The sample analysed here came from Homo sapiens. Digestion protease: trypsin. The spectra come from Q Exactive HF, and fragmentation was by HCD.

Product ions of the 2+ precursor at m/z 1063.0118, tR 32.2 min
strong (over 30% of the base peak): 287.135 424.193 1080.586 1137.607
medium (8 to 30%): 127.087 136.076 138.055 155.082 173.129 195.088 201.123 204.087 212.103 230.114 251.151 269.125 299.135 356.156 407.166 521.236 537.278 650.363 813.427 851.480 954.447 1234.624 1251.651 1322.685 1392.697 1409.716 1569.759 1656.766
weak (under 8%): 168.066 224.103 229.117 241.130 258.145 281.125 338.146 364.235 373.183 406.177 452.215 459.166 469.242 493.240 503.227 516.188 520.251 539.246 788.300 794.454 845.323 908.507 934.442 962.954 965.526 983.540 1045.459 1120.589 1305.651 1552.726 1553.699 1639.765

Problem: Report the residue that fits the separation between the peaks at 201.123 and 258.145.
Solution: The spacing of 57.022 matches glycine (G), whose residue mass is 57.021.

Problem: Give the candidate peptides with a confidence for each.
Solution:
1. SLGPNSC[Carbamidomethyl]SANGPGLYLIHGPN	99%

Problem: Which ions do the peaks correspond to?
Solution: internal-GP-CO 127.087 | imm(Y) 136.076 | internal-GP 155.082 | a2 173.129 | internal-HG 195.088 | b2 201.123 | y2-H2O 212.103 | y2 230.114 | internal-IH 251.151 | b3 258.145 | y3-H2O 269.125 | internal-PNS-H2O 281.125 | y3 287.135 | internal-PNS 299.135 | internal-GPNS 356.156 | internal-LIH 364.235 | y4-NH3 407.166 | y4 424.193 | b5-NH3 452.215 | internal-PNSC[Carbamidomethyl] 459.166 | b5 469.242 | y5-NH3 520.251 | y5 537.278 | b6-NH3 539.246 | y6 650.363 | y7 813.427 | y18 2+ 934.442 | y19-NH3 2+ 954.447 | y19 2+ 962.954 | y9 983.540 | y10 1080.586 | y11-NH3 1120.589 | y11 1137.607 | y12-NH3 1234.624 | y12 1251.651 | y13-NH3 1305.651 | y13 1322.685 | y14-NH3 1392.697 | y14 1409.716 | y15-NH3 1552.726 | y15 1569.759 | y16-NH3 1639.765 | y16 1656.766

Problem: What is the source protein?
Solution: Hemopexin (HPX, P02790), residues 412 to 432.

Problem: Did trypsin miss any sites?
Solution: Count: 0.

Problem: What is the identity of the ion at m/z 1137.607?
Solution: The ion y11 accounts for m/z 1137.607: the last 11 residues (GPGLYLIHGPN), charge 1+.

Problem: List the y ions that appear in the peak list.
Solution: y2, y3, y4, y5, y6, y7, y9, y10, y11, y12, y13, y14, y15, y16, y18 and y19.